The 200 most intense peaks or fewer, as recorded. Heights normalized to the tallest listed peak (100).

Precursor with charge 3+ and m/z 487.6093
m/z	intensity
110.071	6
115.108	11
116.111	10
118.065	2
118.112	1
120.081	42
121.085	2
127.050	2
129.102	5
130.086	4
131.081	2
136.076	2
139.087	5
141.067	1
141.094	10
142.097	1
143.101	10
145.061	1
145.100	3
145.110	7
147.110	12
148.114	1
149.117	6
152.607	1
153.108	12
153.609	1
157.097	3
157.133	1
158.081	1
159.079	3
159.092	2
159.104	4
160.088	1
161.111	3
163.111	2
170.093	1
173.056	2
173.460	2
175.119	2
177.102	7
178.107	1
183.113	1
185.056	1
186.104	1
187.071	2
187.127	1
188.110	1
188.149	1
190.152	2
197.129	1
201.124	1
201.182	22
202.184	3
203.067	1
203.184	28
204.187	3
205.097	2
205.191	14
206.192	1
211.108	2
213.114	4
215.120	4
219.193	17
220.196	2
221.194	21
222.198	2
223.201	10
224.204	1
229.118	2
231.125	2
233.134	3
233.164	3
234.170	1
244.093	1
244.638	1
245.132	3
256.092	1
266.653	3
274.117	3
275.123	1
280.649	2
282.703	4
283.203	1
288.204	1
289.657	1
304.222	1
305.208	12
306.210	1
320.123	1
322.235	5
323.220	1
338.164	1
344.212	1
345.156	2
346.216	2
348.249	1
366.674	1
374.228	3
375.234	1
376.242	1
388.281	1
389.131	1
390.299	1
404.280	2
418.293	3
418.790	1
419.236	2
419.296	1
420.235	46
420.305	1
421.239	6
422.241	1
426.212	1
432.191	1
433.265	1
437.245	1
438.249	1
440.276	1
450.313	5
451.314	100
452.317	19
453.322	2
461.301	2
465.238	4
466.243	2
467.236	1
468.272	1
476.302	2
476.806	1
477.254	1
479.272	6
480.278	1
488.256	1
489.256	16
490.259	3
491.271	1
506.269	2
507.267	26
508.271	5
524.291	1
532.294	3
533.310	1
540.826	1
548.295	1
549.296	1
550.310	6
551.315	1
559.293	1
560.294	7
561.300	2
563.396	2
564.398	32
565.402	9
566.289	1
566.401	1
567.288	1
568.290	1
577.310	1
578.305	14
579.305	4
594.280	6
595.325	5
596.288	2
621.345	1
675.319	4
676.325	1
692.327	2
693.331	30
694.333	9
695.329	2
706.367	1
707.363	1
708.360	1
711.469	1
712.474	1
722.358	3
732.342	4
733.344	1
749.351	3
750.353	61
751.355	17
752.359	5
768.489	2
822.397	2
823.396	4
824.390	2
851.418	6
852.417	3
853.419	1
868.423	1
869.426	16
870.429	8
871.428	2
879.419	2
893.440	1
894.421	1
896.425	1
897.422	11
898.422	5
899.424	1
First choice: (+304.21)-DSADGFLK(+304.21) - near certain, 99%
Mods: an iTRAQ 8-plex tag on the N-terminus and an iTRAQ 8-plex tag on K8
Error: -4.9 ppm
Explained intensity: 54%
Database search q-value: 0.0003
Protein's organism: Bos taurus
Neutral mass: 1459.806 Da
Peak annotations:
451.314,y1+
750.353,b5+
420.235,b1+
564.398,y2+
693.331,b4+
507.267,b2+
452.317,y1+ 13C
751.355,b5+ 13C
869.426,a6+
489.256,b2-H2O+
578.305,b3+
897.422,b6+
115.108,reporter ion
116.111,reporter ion
565.402,y2+ 13C
694.333,b4+ 13C
870.429,a6+ 13C
177.102,internal-GF-CO
560.294,b3-H2O+
421.239,b1+ 13C
550.310,a3+
479.272,a2+
508.271,b2+ 13C
752.359,b5+ 13C2
898.422,b6+ 13C
282.703,y2++
732.342,b5-H2O+
579.305,b3+ 13C
675.319,b4-H2O+
490.259,b2-H2O+ 13C
722.358,a5+
453.322,y1+ 13C2
187.071,internal-AD
879.419,b6-H2O+
768.489,y4+
871.428,a6+ 13C2
205.097,internal-GF
561.300,b3-H2O+ 13C
173.056,internal-DG
551.315,a3+ 13C
899.424,b6+ 13C2
244.093,internal-ADG
676.325,b4-H2O+ 13C
711.469,y3+
566.401,y2+ 13C2
145.061,internal-DG-CO
733.344,b5-H2O+ 13C
320.123,internal-DGF
422.241,b1+ 13C2
712.474,y3+ 13C
480.278,a2+ 13C
178.107,internal-GF-CO 13C
118.112,reporter ion
283.203,y2++ 13C

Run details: The analysed material came from Sus scrofa domesticus. The sample: run type: fraction series; strain: Duroc x Landrace x Large White crossbred; material: longissimus dorsi skeletal muscle; multiplexed diets: control (1.31% lysine), lysine deficiency (0.83% lysine), lysine rescue, pooled reference; fraction: 8. The enzyme used for digestion was trypsin. Setup: Orbitrap Fusion, HCD.